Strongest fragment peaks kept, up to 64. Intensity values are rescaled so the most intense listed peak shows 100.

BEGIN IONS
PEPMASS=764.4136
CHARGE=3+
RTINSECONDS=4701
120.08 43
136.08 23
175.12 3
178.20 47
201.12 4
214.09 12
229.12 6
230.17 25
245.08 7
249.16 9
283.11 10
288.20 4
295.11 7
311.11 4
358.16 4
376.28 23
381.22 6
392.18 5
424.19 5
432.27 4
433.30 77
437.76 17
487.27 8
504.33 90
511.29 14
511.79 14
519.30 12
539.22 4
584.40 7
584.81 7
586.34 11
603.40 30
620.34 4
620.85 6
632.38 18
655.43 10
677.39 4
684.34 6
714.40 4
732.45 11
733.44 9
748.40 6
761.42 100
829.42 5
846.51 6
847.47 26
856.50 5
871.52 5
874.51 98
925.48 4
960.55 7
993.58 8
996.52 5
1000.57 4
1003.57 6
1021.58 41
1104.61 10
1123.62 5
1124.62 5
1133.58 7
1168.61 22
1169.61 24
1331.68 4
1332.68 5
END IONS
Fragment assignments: 120.08 [imm. F] | 136.08 [imm. Y] | 201.12 [int SL] | 229.12 [int LN[+0.9840]] | 230.17 [whole tag] | 245.08 [int N[+0.9840]E] | 283.11 [int M[+15.9949]Y-CO] | 295.11 [int FM[+15.9949]] | 311.11 [int M[+15.9949]Y] | 358.16 [int LN[+0.9840]E] | 376.28 [y1+] | 392.18 [int YLN[+0.9840]] | 424.19 [int M[+15.9949]YL] | 432.27 [b2+] | 433.30 [y2+] | 504.33 [y3+] | 519.30 [b3+] | 539.22 [int M[+15.9949]YLN[+0.9840]] | 603.40 [y4+] | 632.38 [b4+] | 732.45 [y5+] | 761.42 [b5+] | 846.51 [a6+] | 847.47 [y6+] | 856.50 [b6-H2O+] | 874.51 [b6+] | 960.55 [y7+] | 993.58 [a7+] | 1003.57 [b7-H2O+] | 1021.58 [b7+] | 1104.61 [b8-CH4SO+] | 1123.62 [y8+] | 1124.62 [y8+ isotope] | 1168.61 [b8+] | 1169.61 [b8+ isotope] | 1331.68 [b9+] | 1332.68 [b9+ isotope]
Call: [+229.1629]-TTSLELFM[+15.9949]YLN[+0.9840]EVAGK[+229.1629]
Conf.: 98%
Modifications: a TMT 6/10/11-plex tag on the N-terminus, oxidation on M8, deamidation on N11 and a TMT 6/10/11-plex tag on K16 | Molecular formula: C98[13C]8H169N19[15N]2O32S | Calculated mass: 2290.2172 Da | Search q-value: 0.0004 | Organism: Mus musculus | Precursor neutral mass: 2290.219 Da | Order not fixed by the main ion series: T1-T2

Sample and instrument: The biological source of the sample is Mus musculus. Peptides were generated by digestion with trypsin. Instrument: Orbitrap Fusion Lumos, HCD.